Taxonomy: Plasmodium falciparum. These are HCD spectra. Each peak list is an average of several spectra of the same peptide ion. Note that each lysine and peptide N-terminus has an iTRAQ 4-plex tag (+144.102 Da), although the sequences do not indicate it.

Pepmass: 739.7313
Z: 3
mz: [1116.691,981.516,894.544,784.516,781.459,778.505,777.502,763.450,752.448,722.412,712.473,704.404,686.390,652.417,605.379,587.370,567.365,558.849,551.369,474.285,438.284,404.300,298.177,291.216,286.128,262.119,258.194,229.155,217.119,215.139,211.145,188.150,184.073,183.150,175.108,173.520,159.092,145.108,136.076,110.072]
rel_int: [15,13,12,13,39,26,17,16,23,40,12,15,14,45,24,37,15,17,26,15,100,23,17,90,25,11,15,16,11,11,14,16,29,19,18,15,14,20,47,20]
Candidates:
  LFSLFNDNNNLETIFK 99%
Mods: only the fixed ones
Formula: C97[13C]6H157N23[15N]2O29
Intensity explained: 52%
Backbone bonds with an ion: 10 of 15
Interpreted peaks: 291.216 (y1 +K); 438.284 (y2 +F); 551.369 (y3 +I); 652.417 (y4 +T); 781.459 (y5 +E); 894.544 (y6 +L); 258.194 (b1 +L); 605.379 (b4 +FSL); 752.448 (b5 +F); 981.516 (b7 +ND); 763.450 (y5-H2O); 474.285 (b3-H2O); 587.370 (b4-H2O); 215.139 (internal-TI); 262.119 (internal-FN); 145.108 (whole tag)